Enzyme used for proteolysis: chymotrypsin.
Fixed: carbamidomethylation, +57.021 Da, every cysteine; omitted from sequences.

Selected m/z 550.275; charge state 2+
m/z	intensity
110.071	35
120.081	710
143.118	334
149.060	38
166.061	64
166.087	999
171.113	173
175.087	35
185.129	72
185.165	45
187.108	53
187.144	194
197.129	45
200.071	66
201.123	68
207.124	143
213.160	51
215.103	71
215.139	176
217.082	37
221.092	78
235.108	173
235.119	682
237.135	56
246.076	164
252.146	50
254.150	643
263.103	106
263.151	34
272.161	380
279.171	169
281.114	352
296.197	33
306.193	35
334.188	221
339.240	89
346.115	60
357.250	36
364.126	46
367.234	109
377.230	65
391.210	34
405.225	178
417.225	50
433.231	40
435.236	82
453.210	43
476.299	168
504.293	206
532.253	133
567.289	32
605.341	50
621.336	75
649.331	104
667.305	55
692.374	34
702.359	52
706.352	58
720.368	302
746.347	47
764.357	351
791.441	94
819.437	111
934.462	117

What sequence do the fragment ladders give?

Precursor (2+) at m/z 550.275: neutral mass 1098.535 Da.

b ladder (N-terminus first), start = proton (1.007):
b2 171.113: +170.106 = a gap that could be A + V, or G + L/I
b4 405.225: +234.112 = a gap that could be A + Y, or F + S, or H + P
b5 504.293: +99.068 = V
b6 605.341: +101.048 = T
b7 720.368: +115.027 = D
b8 819.437: +99.069 = V
b9 934.462: +115.025 = D
From the final b ion to the full peptide (MH+, water subtracted): 147.07 = F

Sequence with mass gaps: (170.106 Da)(234.112 Da)VTDVDF.

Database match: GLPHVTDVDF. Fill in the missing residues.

- GL: calculated 170.106, observed 170.106
- PH: calculated 234.112, observed 234.112
Its calculated mass is 1098.535 Da, and the precursor gives 1098.535.

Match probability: 0.99
Fragment assignments: 110.071 = immonium H, 120.081 = immonium F, 143.118 = a2, 166.087 = y1, 171.113 = b2, 263.103 = y2-H2O, 281.114 = y2, 334.188 = internal PHV, 377.230 = a4, 405.225 = b4, 435.236 = internal PHVT, 453.210 = internal HVTD, 476.299 = a5, 504.293 = b5, 605.341 = b6, 649.331 = internal PHVTDV, 692.374 = a7, 702.359 = b7-H2O, 720.368 = b7, 791.441 = a8, 819.437 = b8, 934.462 = b9